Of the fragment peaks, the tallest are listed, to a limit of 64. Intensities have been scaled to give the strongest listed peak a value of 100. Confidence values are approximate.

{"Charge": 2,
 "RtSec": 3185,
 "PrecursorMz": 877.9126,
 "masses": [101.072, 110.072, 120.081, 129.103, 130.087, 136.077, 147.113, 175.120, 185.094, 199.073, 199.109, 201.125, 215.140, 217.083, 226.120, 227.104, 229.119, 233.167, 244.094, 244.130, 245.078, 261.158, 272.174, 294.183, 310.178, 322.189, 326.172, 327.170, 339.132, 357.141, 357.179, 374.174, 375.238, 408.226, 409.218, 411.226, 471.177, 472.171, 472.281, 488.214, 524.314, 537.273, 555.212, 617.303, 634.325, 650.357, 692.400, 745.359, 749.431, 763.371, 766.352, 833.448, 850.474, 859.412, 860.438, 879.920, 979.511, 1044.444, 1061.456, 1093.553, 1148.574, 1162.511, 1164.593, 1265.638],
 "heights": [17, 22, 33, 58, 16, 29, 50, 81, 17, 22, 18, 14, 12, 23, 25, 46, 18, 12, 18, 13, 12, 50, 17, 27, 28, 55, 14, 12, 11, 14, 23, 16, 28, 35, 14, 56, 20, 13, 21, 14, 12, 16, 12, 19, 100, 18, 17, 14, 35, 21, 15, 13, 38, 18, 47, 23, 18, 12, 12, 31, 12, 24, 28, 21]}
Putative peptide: DTDGTTANETGPAITYK
Confidence: confident
Also possible: none in contention
Elemental formula: C73H115N19O31 | Monoisotopic mass: 1753.8006 Da | Precursor mass error: +5.7 ppm | Intensity explained: 34% | Bonds covered: 12 of 16 | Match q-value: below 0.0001 | Taxon: Candida albicans | Order not shown by the fragments: D1-T2, D3-T5, P12-A13
Ions assigned: 129.10 -> y1-18; 130.09 -> y1-17; 136.08 -> imm Y; 147.11 -> y1; 199.07 -> b2-18; 217.08 -> b2; 226.12 -> int(GPA); 310.18 -> y2; 327.17 -> int(TGPA); 411.23 -> y3; 472.17 -> b5-18; 524.31 -> y4; 692.40 -> y6; 749.43 -> y7; 833.45 -> y8-17; 850.47 -> y8; 979.51 -> y9; 1093.55 -> y10; 1164.59 -> y11; 1265.64 -> y12

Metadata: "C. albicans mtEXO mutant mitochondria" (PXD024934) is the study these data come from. The biological source of the sample is Candida albicans. The sample: material: isolated mitochondria; extract: FASP trypsin digest. The enzyme used for digestion was trypsin. The fragmentation method was HCD, and the measurements were made on LTQ Orbitrap Elite.